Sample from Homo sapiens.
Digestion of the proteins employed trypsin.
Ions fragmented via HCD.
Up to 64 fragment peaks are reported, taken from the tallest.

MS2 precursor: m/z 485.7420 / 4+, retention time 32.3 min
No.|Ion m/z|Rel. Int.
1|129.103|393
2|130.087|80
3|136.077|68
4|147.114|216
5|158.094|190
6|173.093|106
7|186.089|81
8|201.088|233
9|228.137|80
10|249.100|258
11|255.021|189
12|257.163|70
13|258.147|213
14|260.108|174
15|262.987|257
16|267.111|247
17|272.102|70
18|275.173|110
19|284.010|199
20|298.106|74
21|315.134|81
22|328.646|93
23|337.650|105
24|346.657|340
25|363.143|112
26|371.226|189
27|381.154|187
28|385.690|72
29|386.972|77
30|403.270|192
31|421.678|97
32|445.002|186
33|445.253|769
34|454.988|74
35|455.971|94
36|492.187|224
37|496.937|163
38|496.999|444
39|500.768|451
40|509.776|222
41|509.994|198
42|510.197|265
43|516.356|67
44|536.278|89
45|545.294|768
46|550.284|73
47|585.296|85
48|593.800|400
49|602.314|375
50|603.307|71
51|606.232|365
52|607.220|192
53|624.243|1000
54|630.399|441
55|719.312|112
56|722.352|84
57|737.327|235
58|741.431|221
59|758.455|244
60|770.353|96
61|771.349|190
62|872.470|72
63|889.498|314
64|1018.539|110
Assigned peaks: 147.11 [y1+ +K]; 275.17 [y2+ +Q]; 403.27 [y3+ +K]; 516.36 [y4+ +L]; 630.40 [y5+ +N]; 758.46 [y6+ +Q]; 889.50 [y7+ +M]; 445.25 [y7++]; 1018.54 [y8+ +E]; 509.78 [y8++]; 545.29 [y9++ +A]; 602.31 [y10++ +N]; 267.11 [b2+ +EH]; 381.15 [b3+ +N]; 510.20 [b4+ +E]; 624.24 [b5+ +N]; 737.33 [b6+ +L]; 129.10 [y1-H2O+]; 130.09 [y1-NH3+]; 257.16 [y2-H2O+]; 258.15 [y2-NH3+]; 741.43 [y6-NH3+]; 872.47 [y7-NH3+]; 500.77 [y8-H2O++]; 593.80 [y10-NH3++]; 249.10 [b2-H2O+]; 363.14 [b3-H2O+]; 492.19 [b4-H2O+]; 606.23 [b5-H2O+]; 607.22 [b5-NH3+]; 719.31 [b6-H2O+]; 158.09 [internal NA-CO]; 173.09 [internal AE-CO]; 186.09 [internal NA]; 201.09 [internal AE]; 228.14 [internal NL]; 260.11 [internal MQ]; 315.13 [internal NAE]
Match: EHNENLNAEMQNLKQK [99%]
Modified residues: none
Intensity explained: 73%
Bond coverage: 14 of 15
Protein: Hyaluronan mediated motility receptor (HMMR, O75330)
Protein positions: 309-324
Taxon: Homo sapiens